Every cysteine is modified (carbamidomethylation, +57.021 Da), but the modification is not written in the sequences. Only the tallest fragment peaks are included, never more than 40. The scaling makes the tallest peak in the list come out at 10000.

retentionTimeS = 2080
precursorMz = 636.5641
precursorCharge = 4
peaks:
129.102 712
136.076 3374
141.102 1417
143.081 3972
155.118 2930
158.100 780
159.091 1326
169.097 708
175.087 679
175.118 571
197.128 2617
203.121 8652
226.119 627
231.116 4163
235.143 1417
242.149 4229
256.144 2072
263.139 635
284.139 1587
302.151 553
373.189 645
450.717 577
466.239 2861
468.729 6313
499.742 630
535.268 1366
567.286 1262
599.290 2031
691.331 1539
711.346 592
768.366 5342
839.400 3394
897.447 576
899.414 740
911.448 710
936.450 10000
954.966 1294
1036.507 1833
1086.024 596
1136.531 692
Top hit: AAVMVYDDANKKW[Oxidation]VPAGGSTGFSR, high, 98%
Modifications: oxidation on W13
Chemical formula: C112H171N31O35S
Calculated monoisotopic mass: 2542.2275 Da
Precursor error: -0.1 ppm
Taxon: Homo sapiens
Order not shown by the fragments: D8-V14, G18-S19, G21-S23
Ion assignments:
| m/z | ion |
|---|---|
| 936.450 | y10 |
| 203.121 | int(VM-28) |
| 468.729 | y10(2+) |
| 768.366 | y8 |
| 242.149 | b3 |
| 231.116 | int(VM) |
| 143.081 | b2 |
| 839.400 | y9 |
| 136.076 | imm(Y) |
| 466.239 | y4 |
| 197.128 | int(VP) |
| 691.331 | y19(3+) |
| 141.102 | int(PA-28) |
| 235.143 | int(VY-28) |
| 159.091 | imm(W) |
| 954.966 | y18(2+) |
| 567.286 | y5 |
| 169.097 | int(PA) |
| 373.189 | b4 |
| 263.139 | int(VY) |
| 226.119 | int(PAG) |
| 1086.024 | y20(2+) |
| 711.346 | y7 |
| 897.447 | y17(2+) |
| 175.118 | y1 |
| 302.151 | int(W[Oxidation]V) |
Likely also present: NRAEQWNVNYVETSAK (3+), giving y5 535.268, b5 599.290, b7 899.414, y8 911.448

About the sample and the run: Species sampled: Homo sapiens. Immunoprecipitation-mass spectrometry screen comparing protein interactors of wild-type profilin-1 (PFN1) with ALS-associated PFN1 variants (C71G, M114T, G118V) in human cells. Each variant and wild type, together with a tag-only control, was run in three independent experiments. Protein cleavage by trypsin. Acquisition: HCD on Q Exactive.